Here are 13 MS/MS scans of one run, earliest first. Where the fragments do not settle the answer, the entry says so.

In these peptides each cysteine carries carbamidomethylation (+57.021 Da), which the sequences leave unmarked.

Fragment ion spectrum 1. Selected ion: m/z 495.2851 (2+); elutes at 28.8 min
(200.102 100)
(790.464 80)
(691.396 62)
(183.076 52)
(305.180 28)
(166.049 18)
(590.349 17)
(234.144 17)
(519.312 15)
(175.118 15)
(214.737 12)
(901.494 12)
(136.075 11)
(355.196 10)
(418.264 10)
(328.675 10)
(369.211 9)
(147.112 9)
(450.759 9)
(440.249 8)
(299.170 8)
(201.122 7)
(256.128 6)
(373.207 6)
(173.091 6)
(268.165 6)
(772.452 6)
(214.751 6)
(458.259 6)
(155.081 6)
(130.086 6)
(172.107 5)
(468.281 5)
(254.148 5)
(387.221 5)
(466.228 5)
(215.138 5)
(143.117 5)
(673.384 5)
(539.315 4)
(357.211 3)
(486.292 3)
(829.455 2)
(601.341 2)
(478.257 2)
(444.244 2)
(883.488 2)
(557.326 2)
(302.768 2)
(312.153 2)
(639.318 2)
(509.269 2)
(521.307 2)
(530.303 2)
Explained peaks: y1 147.112; y2 234.144; y3 305.180; y4 418.264; y5 519.312; y6 590.349; y7 691.396; y8 790.464; b2 200.102; b3 299.170; y1-NH3 130.086; y7-H2O 673.384; y8-H2O 772.452; y8-NH3^2 387.221; y9-NH3 901.494; y9-H2O^2 450.759; b2-NH3 183.076; a2 172.107; internal TA-H2O 155.081; internal TA 173.091; internal VT 201.122; internal TI 215.138; internal ATIA 357.211; internal VTAT 373.207
Top hit: AQVTATIASK
Probability correct: 0.99
PTMs: none; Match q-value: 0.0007

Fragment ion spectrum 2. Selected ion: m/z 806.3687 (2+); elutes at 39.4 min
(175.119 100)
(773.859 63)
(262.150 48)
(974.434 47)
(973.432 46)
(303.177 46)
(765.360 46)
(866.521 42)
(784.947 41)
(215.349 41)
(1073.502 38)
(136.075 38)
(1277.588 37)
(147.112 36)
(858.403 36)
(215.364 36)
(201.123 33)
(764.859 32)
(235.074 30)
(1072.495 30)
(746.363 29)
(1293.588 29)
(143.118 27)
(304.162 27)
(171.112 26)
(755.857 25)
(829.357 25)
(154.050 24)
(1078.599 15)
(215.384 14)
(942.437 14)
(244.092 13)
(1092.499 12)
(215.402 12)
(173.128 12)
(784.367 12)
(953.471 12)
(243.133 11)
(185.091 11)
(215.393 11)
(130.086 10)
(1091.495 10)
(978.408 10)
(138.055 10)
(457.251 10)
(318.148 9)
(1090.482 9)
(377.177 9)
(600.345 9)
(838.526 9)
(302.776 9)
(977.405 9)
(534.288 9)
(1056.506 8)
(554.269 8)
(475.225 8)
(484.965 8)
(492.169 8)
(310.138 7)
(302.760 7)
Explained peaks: no assignments
Top hit: no peptide assigned

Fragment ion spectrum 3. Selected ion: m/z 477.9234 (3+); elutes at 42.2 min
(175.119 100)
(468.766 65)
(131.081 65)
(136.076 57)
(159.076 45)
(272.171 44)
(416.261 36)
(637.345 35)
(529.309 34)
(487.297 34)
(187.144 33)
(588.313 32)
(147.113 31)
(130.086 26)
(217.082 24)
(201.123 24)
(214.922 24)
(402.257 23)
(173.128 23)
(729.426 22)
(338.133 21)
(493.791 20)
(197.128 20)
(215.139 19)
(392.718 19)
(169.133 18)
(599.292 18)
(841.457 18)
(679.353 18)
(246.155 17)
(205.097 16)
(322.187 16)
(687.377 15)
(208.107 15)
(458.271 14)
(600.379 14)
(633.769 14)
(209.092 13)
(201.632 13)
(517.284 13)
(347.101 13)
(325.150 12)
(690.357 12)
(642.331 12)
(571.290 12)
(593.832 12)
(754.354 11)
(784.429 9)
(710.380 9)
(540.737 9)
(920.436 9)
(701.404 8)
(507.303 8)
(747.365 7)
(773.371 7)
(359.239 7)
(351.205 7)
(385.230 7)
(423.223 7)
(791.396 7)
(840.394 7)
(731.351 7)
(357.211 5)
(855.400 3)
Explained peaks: y1 175.119; y3 402.257; y3^2 201.632; y4 517.284; y6 701.404; y6^2 351.205; y8^2 458.271; y9^2 493.791; y10^2 529.309; y11^2 593.832; y12^2 637.345; b2 159.076; b8 731.351; y3-NH3 385.230; y5-NH3 571.290; a2 131.081; internal AATL 357.211
Top hit: SASEAATLLADARR
Probability correct: 0.99
PTMs: none; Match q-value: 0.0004

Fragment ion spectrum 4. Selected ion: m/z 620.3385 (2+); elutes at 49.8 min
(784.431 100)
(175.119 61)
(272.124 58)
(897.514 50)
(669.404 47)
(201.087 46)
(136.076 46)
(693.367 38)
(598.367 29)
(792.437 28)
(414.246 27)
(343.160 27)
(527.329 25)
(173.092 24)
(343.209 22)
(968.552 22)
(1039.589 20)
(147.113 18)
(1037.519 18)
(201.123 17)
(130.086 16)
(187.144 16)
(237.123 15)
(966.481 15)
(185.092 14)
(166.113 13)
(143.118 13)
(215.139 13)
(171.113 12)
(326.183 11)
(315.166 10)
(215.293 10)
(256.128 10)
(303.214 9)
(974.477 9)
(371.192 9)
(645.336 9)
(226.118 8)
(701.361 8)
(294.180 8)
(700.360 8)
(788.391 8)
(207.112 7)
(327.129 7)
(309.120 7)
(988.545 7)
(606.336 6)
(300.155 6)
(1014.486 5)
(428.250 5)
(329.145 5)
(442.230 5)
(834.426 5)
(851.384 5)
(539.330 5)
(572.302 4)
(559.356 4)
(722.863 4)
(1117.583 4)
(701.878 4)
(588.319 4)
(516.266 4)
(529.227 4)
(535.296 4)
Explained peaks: y1 175.119; y3 343.209; y4 414.246; y5 527.329; y6 598.367; y7 669.404; y8 784.431; y9 897.514; y10 968.552; y11 1039.589; b2 201.087; b3 272.124; b4 343.160; y3-NH3 326.183; a2 173.092; a4 315.166; internal AID 300.155; internal AAID 371.192
Top hit: AEAAIDAALAPAR
Probability correct: 0.99
PTMs: none; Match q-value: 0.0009

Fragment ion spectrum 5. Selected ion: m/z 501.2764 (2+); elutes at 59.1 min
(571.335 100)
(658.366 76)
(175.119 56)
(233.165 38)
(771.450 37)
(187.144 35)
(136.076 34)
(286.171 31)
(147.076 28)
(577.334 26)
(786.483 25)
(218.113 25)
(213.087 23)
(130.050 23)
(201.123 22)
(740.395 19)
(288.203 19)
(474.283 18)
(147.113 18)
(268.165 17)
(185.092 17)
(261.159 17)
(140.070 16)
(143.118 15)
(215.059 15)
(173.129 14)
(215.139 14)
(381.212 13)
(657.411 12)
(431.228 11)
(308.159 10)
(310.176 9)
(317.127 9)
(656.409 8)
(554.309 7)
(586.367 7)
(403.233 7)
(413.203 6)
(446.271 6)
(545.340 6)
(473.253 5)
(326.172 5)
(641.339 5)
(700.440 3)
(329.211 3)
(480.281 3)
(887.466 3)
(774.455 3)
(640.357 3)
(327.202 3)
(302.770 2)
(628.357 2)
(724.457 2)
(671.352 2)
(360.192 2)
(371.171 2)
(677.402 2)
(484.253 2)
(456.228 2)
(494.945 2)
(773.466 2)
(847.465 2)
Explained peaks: y1 175.119; y2 288.203; y3 474.283; y4 571.335; y4^2 286.171; y5 658.366; y6 771.450; y4-NH3 554.309; y5-H2O 640.357; y5-NH3 641.339; b2-H2O 213.087; b3-H2O 326.172; b4-H2O 413.203; internal IS-CO 173.129; internal SP 185.092; internal TI-CO 187.144; internal IS 201.123; internal TI 215.139; internal SPW 371.171; internal ISPW 484.253
Top hit: ETISPWLR
Probability correct: 0.98
PTMs: none; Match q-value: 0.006

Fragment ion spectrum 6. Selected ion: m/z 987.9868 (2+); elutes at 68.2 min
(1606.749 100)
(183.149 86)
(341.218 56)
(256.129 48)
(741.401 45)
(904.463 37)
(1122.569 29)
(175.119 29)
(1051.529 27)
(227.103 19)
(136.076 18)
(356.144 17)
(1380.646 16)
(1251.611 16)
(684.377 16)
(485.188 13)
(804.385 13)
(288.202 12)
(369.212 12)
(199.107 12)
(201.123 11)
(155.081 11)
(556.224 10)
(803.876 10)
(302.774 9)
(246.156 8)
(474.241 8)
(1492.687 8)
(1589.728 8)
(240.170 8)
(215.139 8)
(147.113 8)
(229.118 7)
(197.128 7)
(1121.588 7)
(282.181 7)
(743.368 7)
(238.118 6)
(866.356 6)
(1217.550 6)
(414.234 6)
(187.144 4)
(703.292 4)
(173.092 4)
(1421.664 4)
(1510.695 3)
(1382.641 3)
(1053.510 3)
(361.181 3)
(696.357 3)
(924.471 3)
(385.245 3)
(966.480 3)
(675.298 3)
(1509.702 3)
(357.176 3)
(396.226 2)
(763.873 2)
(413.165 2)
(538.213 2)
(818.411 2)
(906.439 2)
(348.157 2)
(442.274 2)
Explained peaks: y1 175.119; y2 246.156; y4 474.241; y6 684.377; y7 741.401; y8 904.463; y9 1051.529; y10 1122.569; y11 1251.611; y12 1380.646; y13 1509.702; y14 1606.749; y14^2 803.876; b3 256.129; b4 369.212; y14-NH3 1589.728; b3-H2O 238.118; a4 341.218; internal GP 155.081; internal PE-CO 199.107; internal PE 227.103; internal EAF 348.157; internal PEE 356.144; internal PEEE 485.188; internal PEEEA 556.224; internal PEEEAF 703.292; immonium Y 136.076; y14^2 M+1 804.385; y13 M+1 1510.695
Top hit: TGPIPEEEAFYGPLNNAR
Probability correct: 0.99
PTMs: none; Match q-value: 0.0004

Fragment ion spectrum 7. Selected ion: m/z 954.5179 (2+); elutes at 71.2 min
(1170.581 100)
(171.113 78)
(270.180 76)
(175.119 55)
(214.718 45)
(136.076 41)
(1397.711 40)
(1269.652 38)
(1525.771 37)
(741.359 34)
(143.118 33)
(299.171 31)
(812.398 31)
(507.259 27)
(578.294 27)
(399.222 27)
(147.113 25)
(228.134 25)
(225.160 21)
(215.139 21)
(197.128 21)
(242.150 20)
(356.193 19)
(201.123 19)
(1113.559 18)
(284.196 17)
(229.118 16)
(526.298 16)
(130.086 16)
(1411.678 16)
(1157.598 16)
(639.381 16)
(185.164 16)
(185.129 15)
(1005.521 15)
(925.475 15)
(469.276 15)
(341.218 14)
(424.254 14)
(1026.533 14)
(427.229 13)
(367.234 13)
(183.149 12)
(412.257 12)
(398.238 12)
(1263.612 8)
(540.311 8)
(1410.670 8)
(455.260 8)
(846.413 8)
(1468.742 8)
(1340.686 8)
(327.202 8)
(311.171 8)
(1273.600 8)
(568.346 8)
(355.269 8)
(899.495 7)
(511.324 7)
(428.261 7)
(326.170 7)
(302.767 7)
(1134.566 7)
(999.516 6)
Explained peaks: y1 147.113; y4 507.259; y5 578.294; y6 741.359; y7 812.398; y8 925.475; y9 1026.533; y10 1113.559; y11 1170.581; y12 1269.652; y13 1340.686; y14 1397.711; y15 1468.742; y16 1525.771; b2 171.113; b3 270.180; b6 511.324; b7 568.346; b8 639.381; y1-NH3 130.086; a2 143.118; internal LA 185.129; internal TL-H2O 197.128; internal VT 201.123; internal TL 215.139; internal GAV 228.134; internal IGA 242.150; internal IGAG 299.171; internal AVIG 341.218; immonium Y 136.076
Top hit: VAVIGAGAVGSTLAYACVTK
Probability correct: 0.99
PTMs: only the fixed ones; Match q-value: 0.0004
Apparently also in the isolation window: AVLDVFEEGTEASAATAVK/2 at m/z 954.49, with b3 284.196; b4 399.222; y11 1005.521; y12 1134.566; y13 1263.612; y14 1410.670

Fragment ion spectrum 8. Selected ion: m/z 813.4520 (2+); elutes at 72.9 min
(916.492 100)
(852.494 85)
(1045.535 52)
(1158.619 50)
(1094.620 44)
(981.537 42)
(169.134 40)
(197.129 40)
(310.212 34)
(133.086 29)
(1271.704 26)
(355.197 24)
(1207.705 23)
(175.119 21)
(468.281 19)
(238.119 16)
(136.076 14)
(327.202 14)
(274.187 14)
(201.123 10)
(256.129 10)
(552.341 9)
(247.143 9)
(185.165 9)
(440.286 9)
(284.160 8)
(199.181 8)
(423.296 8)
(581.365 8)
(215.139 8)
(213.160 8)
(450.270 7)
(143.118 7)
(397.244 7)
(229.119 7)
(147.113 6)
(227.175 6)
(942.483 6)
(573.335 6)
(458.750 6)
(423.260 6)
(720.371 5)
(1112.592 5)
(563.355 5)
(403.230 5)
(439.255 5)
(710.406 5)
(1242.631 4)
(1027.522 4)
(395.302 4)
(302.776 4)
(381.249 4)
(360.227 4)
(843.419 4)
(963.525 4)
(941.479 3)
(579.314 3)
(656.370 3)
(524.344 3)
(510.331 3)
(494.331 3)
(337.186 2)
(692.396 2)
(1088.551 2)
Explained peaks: y1 175.119; y2 274.187; y3 403.230; y5 573.335; y6 720.371; y8 916.492; y8^2 458.750; y9 1045.535; y10 1158.619; y11 1271.704; b3 256.129; b4 355.197; b5 468.281; b6 581.365; b7 710.406; y6-CH4SO 656.370; y8-CH4SO 852.494; y9-CH4SO 981.537; y9-H2O 1027.522; y10-CH4SO 1094.620; y11-CH4SO 1207.705; b3-H2O 238.119; b4-H2O 337.186; b5-H2O 450.270; b6-H2O 563.355; b7-H2O 692.396; a4 327.202; a5 440.286; internal PV-CO 169.134; internal VL-CO 185.165; internal PV 197.129; internal LL-CO 199.181; internal VE-CO 201.123; internal VL 213.160; internal LL 227.175; internal VE 229.119; internal SPV 284.160; internal PVL 310.212; internal SPVL 397.244; internal PVLL 423.296; internal LEPV 439.255; internal PVLLE 552.341
Top hit: ASPVLLEPVM(+15.99)AVEVR
Probability correct: 0.99
PTMs: oxidation on M10; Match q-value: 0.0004

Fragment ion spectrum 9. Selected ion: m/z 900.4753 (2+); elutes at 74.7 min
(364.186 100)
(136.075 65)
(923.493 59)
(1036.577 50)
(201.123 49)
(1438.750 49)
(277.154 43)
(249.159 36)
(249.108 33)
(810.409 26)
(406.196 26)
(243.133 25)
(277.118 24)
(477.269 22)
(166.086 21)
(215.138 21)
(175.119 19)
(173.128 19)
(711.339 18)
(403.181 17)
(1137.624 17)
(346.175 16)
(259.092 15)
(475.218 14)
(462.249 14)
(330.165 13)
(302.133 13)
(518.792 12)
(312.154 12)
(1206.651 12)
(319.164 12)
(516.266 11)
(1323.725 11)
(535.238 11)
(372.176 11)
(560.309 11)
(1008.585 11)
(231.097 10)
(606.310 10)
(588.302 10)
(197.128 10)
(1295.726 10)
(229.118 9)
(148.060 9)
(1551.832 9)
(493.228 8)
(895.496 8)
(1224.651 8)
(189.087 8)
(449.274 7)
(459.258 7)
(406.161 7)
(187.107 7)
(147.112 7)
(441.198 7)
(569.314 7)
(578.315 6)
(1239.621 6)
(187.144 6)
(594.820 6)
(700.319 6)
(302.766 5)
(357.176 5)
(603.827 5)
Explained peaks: y1 148.060; y2 249.108; b6 711.339; b7 810.409; b8 923.493; b8^2 462.249; b9 1036.577; b9^2 518.792; b10 1137.624; b10^2 569.314; b11 1224.651; b12 1323.725; b13 1438.750; b14 1551.832; y2-H2O 231.097; b10-H2O^2 560.309; b11-H2O 1206.651; b11-H2O^2 603.827; a8 895.496; a9 1008.585; a12 1295.726; internal SVD 302.133; internal DIT-H2O 312.154; internal DIT 330.165; internal TSVD 403.181
Top hit: DRPVQDVIITSVDITE
Probability correct: 0.99
PTMs: none; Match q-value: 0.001

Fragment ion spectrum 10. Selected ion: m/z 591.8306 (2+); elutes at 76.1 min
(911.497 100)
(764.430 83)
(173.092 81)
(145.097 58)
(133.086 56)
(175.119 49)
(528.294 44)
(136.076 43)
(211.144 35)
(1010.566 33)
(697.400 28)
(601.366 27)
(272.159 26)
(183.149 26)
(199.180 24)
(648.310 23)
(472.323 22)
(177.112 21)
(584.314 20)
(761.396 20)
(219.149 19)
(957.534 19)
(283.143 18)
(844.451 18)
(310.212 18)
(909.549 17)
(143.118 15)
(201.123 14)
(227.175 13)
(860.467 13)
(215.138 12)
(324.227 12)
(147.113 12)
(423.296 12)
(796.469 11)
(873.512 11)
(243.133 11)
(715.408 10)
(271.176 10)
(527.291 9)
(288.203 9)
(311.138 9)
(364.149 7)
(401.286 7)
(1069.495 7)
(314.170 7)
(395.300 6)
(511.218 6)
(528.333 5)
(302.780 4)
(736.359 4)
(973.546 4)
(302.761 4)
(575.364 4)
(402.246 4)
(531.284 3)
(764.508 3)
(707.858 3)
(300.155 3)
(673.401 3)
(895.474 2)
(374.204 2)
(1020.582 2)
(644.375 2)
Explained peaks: y1 175.119; y2 288.203; y3 401.286; y4 472.323; y5 601.366; y6 764.430; y7 911.497; y8 1010.566; b2 173.092; b3 272.159; y2-NH3 271.176; y6-NH3^2 374.204; a2 145.097; internal LL-CO 199.180; internal LL 227.175; internal FY-CO 283.143; internal FY 311.138; internal EAL 314.170; internal YEA 364.149; internal FYEA 511.218; immonium Y 136.076
Top hit: TAVFYEALLR
Probability correct: 0.99
PTMs: none; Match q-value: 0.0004

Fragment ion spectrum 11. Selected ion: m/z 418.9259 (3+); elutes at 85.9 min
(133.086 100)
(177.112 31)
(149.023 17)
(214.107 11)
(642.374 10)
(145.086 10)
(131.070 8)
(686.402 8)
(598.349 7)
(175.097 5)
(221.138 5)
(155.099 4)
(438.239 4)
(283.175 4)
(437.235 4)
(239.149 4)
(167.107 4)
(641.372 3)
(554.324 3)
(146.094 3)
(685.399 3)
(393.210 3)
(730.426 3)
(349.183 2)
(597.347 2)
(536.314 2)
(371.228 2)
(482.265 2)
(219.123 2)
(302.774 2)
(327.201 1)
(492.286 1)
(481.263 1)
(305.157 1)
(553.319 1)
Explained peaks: no assignments
Top hit: no confident match

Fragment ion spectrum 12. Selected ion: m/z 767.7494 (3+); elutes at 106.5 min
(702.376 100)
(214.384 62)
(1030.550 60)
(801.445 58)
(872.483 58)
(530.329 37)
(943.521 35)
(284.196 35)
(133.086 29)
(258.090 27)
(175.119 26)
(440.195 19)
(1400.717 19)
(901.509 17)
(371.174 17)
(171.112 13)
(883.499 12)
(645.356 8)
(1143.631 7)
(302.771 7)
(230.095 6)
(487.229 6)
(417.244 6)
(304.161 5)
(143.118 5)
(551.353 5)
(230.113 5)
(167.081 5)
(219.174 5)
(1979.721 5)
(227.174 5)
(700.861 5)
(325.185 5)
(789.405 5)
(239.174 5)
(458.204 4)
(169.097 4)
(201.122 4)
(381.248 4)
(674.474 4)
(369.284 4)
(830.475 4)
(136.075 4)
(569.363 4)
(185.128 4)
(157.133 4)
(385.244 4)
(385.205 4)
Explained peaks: y1 175.119; y2 304.161; y3 417.244; y4 530.329; y5 645.356; y6 702.376; y7 801.445; y8 872.483; y9 943.521; y10 1030.550; y11 1143.631; y13 1400.717; y13^2 700.861; b2 171.112; b3 284.196; b6 569.363; b9 830.475; b10 901.509; b6-H2O 551.353; b10-H2O 883.499; a2 143.118; internal AL-CO 157.133; internal AP 169.097; internal AL 185.128; internal LS 201.122; internal LL 227.174; internal PC-CO 230.095; internal TAG 230.113; internal PC 258.090; internal PCL 371.174; internal VGDL 385.205; internal PCLS 458.204
Top hit: VALLTAGGFAPCLSAAVGDLIER
Probability correct: 0.99
PTMs: only the fixed ones; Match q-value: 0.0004

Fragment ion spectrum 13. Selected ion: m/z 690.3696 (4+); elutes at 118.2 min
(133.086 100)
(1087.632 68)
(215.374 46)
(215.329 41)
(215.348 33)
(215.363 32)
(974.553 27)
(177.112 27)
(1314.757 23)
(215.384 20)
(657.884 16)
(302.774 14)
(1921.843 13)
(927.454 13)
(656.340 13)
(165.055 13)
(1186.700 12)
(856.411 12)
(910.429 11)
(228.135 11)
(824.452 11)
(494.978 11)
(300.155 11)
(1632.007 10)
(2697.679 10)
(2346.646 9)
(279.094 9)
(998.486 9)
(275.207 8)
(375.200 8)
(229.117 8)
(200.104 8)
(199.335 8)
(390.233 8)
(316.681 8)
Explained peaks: y2 275.207; y3 390.233; y9 974.553; y10 1087.632; y11 1186.700; y13 1314.757; y13^2 657.884; y16^2 824.452; b7 656.340; b9 856.411; b10 927.454; b11 998.486; b10-NH3 910.429; internal GAV 228.135; internal ALD 300.155; internal FGAV 375.200
Top hit: AGLTNAQAEAALDAFGAVITEALVADKK
Probability correct: 0.90
PTMs: none; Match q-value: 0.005

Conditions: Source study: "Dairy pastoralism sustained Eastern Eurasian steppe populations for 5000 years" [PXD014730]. Sample details: organism: Homo sapiens (ancient); material: dental calculus; extract: demineralized, SP3 protein extraction. Digestion of the proteins employed trypsin. Instrument used: Q Exactive.